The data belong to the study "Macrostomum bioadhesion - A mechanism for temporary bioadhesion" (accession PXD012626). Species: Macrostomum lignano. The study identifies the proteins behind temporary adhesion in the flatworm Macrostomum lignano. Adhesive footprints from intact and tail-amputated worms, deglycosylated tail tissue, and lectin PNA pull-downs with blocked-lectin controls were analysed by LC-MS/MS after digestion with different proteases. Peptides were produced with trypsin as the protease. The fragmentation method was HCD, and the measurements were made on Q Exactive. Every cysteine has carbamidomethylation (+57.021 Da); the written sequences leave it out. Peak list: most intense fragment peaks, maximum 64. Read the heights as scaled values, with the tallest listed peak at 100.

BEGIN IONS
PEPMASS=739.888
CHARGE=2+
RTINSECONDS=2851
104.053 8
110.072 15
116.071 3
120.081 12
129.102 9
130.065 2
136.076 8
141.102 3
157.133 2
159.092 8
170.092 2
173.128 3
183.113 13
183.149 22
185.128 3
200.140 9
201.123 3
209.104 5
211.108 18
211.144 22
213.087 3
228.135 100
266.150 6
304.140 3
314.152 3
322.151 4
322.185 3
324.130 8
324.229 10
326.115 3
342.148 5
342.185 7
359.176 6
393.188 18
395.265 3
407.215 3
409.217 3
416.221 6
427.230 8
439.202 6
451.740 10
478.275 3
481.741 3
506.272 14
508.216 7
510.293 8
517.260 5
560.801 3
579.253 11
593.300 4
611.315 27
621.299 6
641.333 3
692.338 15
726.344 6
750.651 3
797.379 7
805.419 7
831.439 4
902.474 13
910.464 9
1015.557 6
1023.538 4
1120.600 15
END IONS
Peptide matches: {"LNMPLLADPSHAIS": "very strong"}
Modifications: none | Formula: C65H107N17O20S | Explained intensity: 66% | Observed mass: 1477.761 Da | Order taken from the database: L1-N2, P4-L5, P9-S10, H11-S14
Annotation: 104.05 is imm(M), 110.07 is imm(H), 157.13 is int(LA-CO), 183.15 is int(PL-CO), 185.13 is int(LA), 200.14 is a2, 201.12 is y2-H2O, 209.10 is int(HA), 211.11 is b2-NH3, 211.14 is int(PL), 213.09 is int(DP), 228.14 is b2, 304.14 is int(PSH-H2O), 322.15 is int(PSH), 322.19 is int(HAI), 324.23 is int(PLL), 342.15 is b3-NH3, 342.19 is int(MPL), 359.18 is b3, 393.19 is int(PSHA), 395.27 is int(PLLA), 409.22 is y4-H2O, 427.23 is y4, 439.20 is b4-NH3, 506.27 is int(PSHAI), 510.29 is int(PLLAD), 560.80 is y11^2, 593.30 is y6-H2O, 611.32 is y6, 726.34 is y7, 797.38 is y8, 910.46 is y9, 1120.60 is y11